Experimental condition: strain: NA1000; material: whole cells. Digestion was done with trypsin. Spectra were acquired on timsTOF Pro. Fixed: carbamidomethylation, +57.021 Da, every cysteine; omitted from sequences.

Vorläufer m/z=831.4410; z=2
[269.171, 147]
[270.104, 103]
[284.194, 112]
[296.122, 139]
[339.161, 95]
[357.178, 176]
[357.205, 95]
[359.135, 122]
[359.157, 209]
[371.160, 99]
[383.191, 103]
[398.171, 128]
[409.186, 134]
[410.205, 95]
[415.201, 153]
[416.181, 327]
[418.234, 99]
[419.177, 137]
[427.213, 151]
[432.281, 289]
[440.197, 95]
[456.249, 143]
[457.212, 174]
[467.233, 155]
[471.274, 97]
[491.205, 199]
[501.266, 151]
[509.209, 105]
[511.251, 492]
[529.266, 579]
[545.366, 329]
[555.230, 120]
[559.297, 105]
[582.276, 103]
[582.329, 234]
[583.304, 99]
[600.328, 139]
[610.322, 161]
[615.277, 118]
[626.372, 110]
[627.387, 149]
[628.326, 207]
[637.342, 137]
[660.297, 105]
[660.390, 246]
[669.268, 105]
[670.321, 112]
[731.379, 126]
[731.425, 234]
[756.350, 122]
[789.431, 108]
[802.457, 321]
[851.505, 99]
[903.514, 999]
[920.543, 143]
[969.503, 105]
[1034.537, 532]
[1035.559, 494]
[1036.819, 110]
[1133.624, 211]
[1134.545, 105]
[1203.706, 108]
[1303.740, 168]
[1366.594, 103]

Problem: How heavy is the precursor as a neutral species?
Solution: Neutral mass = 2 × (m/z − 1.00728) = 1660.867 Da.

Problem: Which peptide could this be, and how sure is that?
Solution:
1) TAEGGLVMTAADITAIK (confidence 0.99)

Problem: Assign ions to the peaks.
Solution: {"internal EGGL": 357.178, "b4": 359.157, "b5-H2O": 398.171, "b5": 416.181, "y4": 432.281, "a6": 501.266, "b6-H2O": 511.251, "b6": 529.266, "y5": 545.366, "b7-H2O": 610.322, "b7": 628.326, "y6": 660.390, "y7": 731.425, "y8": 802.457, "y9": 903.514, "y10": 1034.537, "y11": 1133.624, "y13": 1303.740}

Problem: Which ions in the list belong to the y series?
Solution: y4, y5, y6, y7, y8, y9, y10, y11 and y13.

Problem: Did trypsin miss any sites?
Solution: No missed cleavages.